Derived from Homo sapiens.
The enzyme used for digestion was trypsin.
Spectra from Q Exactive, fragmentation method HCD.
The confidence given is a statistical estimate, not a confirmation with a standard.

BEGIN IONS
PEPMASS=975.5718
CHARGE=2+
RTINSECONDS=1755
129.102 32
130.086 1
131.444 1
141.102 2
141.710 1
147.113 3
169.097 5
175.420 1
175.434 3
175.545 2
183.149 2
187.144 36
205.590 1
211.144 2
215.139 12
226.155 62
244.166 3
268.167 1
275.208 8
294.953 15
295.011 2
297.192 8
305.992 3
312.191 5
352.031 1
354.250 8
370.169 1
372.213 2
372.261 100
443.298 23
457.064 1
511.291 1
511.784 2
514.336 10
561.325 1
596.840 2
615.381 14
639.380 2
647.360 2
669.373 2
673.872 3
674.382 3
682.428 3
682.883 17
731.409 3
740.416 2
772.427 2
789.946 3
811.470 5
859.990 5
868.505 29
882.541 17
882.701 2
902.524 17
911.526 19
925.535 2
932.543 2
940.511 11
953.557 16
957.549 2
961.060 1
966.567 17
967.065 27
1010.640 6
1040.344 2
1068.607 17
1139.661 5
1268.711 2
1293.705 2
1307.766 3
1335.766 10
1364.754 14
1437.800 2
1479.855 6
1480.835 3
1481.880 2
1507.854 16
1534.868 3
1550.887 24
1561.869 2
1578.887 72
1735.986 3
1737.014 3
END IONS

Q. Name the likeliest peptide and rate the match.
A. TIPITREEKPAVTAAPKK, 0.99

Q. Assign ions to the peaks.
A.
372.261  y3
1578.887  b15
226.155  internal-KP
187.144  a2
129.102  y1-H2O
868.505  y16^2
967.065  precursor-NH3^2
1550.887  a15
443.298  y4
902.524  b17^2
882.541  y9
966.567  precursor-H2O^2
1068.607  b9
1507.854  b14
615.381  y6
215.139  b2
940.511  b8
1335.766  b12
514.336  y5
354.250  y3-H2O
275.208  y2
297.192  internal-KPA
1010.640  y10
1479.855  a14
169.097  internal-PA
811.470  b7
312.191  b3
859.990  y16-NH3^2
147.113  y1
1307.766  a12
789.946  b15^2
682.428  b6
1268.711  y12
1561.869  b15-NH3
211.144  internal-IP
141.102  internal-PA-CO
183.149  internal-IP-CO
130.086  y1-NH3
511.291  internal-PAVTAA
268.167  internal-PAV

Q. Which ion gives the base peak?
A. The ion observed at m/z 372.261 is y3. It represents the last 3 residues (PKK), charge 1+.

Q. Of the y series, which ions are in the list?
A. y1, y2, y3, y4, y5, y6, y9, y10, y12 and y16.